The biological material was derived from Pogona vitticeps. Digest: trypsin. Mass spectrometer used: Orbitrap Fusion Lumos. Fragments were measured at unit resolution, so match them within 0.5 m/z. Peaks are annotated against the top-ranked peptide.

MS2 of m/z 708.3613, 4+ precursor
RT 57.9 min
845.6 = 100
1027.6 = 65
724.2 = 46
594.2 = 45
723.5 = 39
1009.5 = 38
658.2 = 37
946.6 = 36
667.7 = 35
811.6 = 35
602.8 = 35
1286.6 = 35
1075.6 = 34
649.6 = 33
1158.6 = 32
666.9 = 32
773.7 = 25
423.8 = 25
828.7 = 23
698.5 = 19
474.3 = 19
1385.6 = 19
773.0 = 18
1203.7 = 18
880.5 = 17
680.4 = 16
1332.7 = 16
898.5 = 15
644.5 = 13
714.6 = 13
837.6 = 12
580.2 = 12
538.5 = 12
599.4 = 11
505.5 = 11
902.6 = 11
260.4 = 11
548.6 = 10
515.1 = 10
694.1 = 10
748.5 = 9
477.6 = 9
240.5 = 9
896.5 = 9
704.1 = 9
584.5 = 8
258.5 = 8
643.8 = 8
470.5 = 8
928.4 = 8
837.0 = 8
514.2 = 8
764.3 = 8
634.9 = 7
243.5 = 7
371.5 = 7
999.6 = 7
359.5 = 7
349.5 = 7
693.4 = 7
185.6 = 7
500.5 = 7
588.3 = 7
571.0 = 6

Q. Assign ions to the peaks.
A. 477.6 [y(4)] | 514.2 [b(10)++] | 538.5 [y(10)++] | 548.6 [y(5)] | 580.2 [b(11)++] | 599.4 [b(6)] | 643.8 [b(12)++] | 649.6 [y(6)] | 666.9 [y(12)++] | 680.4 [b(7)-H2O] | 693.4 [b(13)++] | 698.5 [b(7)] | 704.1 [p-H2O++++] | 714.6 [y(13)-H2O++] | 723.5 [y(13)++] | 748.5 [y(7)] | 773.0 [y(14)++] | 811.6 [b(8)] | 837.0 [y(15)++] | 845.6 [y(8)] | 898.5 [b(9)] | 902.6 [y(16)++] | 946.6 [y(9)] | 999.6 [a(10)] | 1009.5 [b(10)-H2O] | 1027.6 [b(10)] | 1075.6 [y(10)] | 1158.6 [b(11)] | 1203.7 [y(11)] | 1286.6 [b(12)] | 1332.7 [y(12)] | 1385.6 [b(13)]

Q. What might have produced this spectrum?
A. {"SSISHSVLSEMQVIEQETPVTAKSSR": 0.99}

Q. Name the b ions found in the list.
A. b6, b7, b8, b9, b10, b11, b12 and b13.

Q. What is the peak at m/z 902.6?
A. Assignment for m/z 902.6: y(16)++, i.e. the last 16 residues (MQVIEQETPVTAKSSR), charge 2+.

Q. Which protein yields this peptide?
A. ADP-ribosylation factor GTPase-activating protein 2 (ARFGAP2, A0A6J0U4D5), residues 332 to 357.

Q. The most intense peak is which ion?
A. m/z 845.6, ion y(8), the last 8 residues (PVTAKSSR), charge 1+.